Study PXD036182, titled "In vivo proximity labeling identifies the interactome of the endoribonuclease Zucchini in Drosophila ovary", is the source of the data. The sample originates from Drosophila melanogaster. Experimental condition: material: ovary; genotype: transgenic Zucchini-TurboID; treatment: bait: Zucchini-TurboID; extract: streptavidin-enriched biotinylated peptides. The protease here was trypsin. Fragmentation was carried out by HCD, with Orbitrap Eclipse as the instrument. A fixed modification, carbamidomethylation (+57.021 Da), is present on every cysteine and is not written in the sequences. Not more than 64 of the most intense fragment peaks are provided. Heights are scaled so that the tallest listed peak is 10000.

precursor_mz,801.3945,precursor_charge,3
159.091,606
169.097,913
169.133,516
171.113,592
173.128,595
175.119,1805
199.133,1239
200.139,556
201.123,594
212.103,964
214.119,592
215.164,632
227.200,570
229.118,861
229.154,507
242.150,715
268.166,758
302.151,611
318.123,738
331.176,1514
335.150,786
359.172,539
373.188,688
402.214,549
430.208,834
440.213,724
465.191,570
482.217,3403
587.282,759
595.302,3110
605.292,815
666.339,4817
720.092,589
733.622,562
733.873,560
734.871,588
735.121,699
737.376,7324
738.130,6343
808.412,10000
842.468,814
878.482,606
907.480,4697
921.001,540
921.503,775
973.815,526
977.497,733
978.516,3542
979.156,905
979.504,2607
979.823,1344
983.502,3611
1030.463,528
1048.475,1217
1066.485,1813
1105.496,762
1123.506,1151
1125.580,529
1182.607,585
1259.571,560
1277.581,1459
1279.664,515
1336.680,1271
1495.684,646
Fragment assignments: 808.41 (y7), 737.38 (y6), 666.34 (y5), 907.48 (y8), 978.52 (y9), 482.22 (y3), 595.30 (y4), 1066.49 (b11), 175.12 (y1), 1277.58 (b14), 1336.68 (y13), 1048.48 (b11-H2O), 1123.51 (b12), 212.10 (int(GPG)), 229.12 (b2), 605.29 (b6), 335.15 (y2), 1105.50 (b12-H2O), 587.28 (b6-H2O), 318.12 (y2-NH3), 440.21 (b5-H2O), 242.15 (int(AVA)), 373.19 (int(PGFA)), 1495.68 (b16), 302.15 (int(PGF)), 201.12 (a2), 171.11 (int(AV)), 214.12 (int(GVG)), 1182.61 (y11), 465.19 (y3-NH3), 1259.57 (b14-H2O), 359.17 (int(GPGF)), 1125.58 (y10), 1279.66 (y12)
Leading candidate: LDAGTFGTM[Oxidation]GVGPGFAVAAALFCR
Posterior probability: 99%
Also possible: -
Modifications: oxidation on M9 | Chemical formula: C107H164N28O31S2 | Calculated monoisotopic mass: 2401.1559 Da | Share of listed intensity explained: 65% | Bonds covered: 15 of 23 | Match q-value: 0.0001 | Protein match: 2-hydroxyacyl-CoA lyase (Hacl, Q7K3B7) | Organism: Drosophila melanogaster | Measured neutral mass: 2401.162 Da | Order taken from the database: L1-D2, A3-F6, G7-V11